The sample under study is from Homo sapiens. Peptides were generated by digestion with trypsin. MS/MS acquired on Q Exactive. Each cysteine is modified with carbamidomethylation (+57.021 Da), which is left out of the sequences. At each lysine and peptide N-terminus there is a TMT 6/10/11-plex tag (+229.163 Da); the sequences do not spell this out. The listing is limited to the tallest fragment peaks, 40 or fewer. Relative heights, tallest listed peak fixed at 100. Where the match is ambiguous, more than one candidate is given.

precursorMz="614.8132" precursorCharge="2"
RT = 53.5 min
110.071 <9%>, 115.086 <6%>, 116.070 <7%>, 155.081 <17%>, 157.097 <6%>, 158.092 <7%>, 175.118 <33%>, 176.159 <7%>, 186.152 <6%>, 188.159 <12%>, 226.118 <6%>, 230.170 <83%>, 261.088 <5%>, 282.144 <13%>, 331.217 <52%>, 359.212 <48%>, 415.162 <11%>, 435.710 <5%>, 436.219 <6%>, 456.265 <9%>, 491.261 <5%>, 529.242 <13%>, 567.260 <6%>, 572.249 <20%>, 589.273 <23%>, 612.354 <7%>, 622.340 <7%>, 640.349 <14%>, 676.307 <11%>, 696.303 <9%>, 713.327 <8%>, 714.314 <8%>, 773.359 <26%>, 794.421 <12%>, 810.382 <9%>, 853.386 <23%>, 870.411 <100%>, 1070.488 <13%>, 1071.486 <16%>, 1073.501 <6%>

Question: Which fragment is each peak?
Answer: 870.411 y8 | 230.170 intact tag | 331.217 a1 | 359.212 b1 | 175.118 y1 | 773.359 y7 | 853.386 y8-NH3 | 589.273 y5 | 572.249 y5-NH3 | 155.081 internal PG | 640.349 b4 | 282.144 internal PPS | 794.421 b6 | 415.162 internal PGME | 676.307 y6 | 456.265 b2 | 158.092 y1-NH3 | 622.340 b4-H2O | 612.354 a4 | 567.260 internal PPSPGM | 436.219 internal PPSPG | 435.710 y8++ | 261.088 internal ME

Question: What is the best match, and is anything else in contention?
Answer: EPPSPGMER
Match confidence: 0.99

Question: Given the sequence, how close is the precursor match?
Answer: Theoretical m/z = 614.8133, thus error = -0.2 ppm.

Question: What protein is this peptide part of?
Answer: Ribosomal RNA processing protein 1 homolog A (RRP1, P56182), residues 380 to 388.

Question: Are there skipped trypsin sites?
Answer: Zero missed sites.